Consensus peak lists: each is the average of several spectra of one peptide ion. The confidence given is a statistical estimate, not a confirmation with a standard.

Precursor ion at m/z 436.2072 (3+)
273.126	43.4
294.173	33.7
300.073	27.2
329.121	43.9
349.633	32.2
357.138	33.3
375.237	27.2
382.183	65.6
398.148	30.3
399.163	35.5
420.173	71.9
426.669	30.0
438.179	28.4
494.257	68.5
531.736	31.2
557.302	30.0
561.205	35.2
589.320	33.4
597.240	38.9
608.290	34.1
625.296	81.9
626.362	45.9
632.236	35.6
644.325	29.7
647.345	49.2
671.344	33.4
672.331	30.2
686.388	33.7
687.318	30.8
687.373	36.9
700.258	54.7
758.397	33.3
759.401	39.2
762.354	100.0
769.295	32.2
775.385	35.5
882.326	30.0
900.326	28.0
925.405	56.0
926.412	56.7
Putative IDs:
* IMHYHMEAFK	0.99
PTMs: none | Theoretical neutral mass: 1305.5998 Da | Intensity explained: 41% | Residues the ladder does not order: E7-A8, F9-K10
Ions assigned: y2 at 294.173, y4 at 494.257, y5 at 625.296, y6 at 762.354, y7 at 925.405, y8++ at 531.736, y9++ at 597.240, b3 at 382.183, b4++ at 273.126, int. HME at 398.148, int. HYH at 438.179, int. YHME at 561.205, y7 isotope at 926.412

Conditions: The analysed material came from Zea mays. Ion dissociation was performed by CID.